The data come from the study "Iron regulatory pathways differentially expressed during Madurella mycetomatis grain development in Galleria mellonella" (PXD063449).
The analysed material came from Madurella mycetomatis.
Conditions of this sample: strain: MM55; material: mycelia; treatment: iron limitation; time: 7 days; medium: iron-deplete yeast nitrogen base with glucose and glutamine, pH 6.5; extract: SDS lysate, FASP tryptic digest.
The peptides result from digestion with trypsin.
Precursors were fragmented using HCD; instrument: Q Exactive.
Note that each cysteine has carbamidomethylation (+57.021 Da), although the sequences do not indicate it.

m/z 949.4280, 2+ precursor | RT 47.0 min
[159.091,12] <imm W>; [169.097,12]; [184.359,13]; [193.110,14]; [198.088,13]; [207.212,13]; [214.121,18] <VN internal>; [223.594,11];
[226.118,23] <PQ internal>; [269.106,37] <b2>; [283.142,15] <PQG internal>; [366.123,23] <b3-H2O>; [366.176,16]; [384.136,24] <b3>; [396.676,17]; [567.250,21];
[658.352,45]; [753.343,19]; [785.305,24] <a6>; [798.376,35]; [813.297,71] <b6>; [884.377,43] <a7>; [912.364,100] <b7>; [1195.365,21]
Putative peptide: HMDWNEVPQGTGGSVNVA, low, 60%